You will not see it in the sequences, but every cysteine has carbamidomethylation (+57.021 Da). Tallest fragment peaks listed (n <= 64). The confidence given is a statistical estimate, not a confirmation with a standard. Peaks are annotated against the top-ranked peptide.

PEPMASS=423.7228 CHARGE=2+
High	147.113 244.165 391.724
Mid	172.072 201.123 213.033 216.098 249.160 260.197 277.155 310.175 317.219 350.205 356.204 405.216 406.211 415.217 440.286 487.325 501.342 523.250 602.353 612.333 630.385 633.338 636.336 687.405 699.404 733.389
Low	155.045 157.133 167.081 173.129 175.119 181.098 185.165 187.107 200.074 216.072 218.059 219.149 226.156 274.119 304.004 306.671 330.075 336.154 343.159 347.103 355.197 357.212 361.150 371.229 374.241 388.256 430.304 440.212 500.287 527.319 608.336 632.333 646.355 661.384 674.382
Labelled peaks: 147.113 [y1], 260.197 [y2], 374.241 [y3], 487.325 [y4], 244.165 [y4++], 602.353 [y5], 699.404 [y6], 350.205 [y6++], 357.212 [y3-NH3], 181.098 [b2-CH4SO], 523.250 [b5-CH4SO], 636.336 [b6-CH4SO], 391.724 [parent-CH4SO++], 343.159 [DIN internal], 440.212 [PDIN internal]
Leading candidate: M(+15.99)PDINIK
Reliability: high, 99%
Calculated mass: 845.4317 Da; Matched intensity: 43%; Bond coverage: 6 of 6; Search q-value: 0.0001; Protein: AHNAK nucleoprotein (AHNAK, A0A3Q1NE82); Residues: 3329-3335; Organism: Bos taurus

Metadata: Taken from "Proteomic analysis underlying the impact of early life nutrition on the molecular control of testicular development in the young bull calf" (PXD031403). Organism: Bos taurus. Recorded for this sample: material: testes parenchyma. Proteolysis was carried out with trypsin. The spectra come from Q Exactive, and fragmentation was by HCD.